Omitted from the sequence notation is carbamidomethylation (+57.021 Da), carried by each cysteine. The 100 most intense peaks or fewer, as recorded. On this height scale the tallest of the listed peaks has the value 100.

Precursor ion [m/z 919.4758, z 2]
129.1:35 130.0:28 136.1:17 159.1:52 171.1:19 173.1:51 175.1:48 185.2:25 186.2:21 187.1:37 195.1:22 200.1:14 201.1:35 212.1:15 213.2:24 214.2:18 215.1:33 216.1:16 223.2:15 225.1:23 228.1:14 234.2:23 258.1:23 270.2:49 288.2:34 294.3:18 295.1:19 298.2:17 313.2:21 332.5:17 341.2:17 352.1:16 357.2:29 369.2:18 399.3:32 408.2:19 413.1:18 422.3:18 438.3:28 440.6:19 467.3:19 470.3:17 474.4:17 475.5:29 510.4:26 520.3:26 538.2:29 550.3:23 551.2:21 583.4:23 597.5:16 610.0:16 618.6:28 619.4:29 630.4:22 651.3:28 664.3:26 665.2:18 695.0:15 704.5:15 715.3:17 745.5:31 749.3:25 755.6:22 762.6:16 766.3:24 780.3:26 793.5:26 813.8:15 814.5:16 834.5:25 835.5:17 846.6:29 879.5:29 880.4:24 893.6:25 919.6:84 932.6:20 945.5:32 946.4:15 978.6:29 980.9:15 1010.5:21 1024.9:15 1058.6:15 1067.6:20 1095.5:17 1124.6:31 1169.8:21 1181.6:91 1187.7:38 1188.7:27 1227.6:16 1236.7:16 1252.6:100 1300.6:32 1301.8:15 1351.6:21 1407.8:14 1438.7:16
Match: DVVSHIEIVTPGTWER
Chance of being right: 0.99
Next best: none close
Modifications: none
Formula: C82H128N22O26
Precursor error: +0.0 ppm
Bond coverage: 7 of 15
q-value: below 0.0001
Source protein: Prolyl oligopeptidase family protein (MSMEG_0899, A0QQW4)
Location: 335-350
Order not shown by the fragments: D1-V2, V3-H5, V9-T10, P11-E15
Ion assignments: 159.1 = immonium W, 175.1 = y1, 187.1 = a2, 215.1 = b2, 520.3 = b5-H2O, 538.2 = b5, 651.3 = b6, 745.5 = y6, 780.3 = b7, 893.6 = b8, 945.5 = y8, 946.4 = y8 M+1, 1058.6 = y9, 1187.7 = y10, 1188.7 = y10 M+1, 1300.6 = y11

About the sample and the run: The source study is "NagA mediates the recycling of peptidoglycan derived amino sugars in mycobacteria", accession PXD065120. Sample: Mycolicibacterium smegmatis. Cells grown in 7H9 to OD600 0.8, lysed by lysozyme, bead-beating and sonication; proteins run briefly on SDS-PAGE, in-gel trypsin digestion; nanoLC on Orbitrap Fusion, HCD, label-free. The sample: material: whole cells; medium: Middlebrook 7H9; time: mid-exponential phase (OD600 0.8); genotype: wild type. Enzyme: trypsin. The spectra were recorded on Orbitrap Fusion. MS2 resolution: low (0.5 m/z tolerance).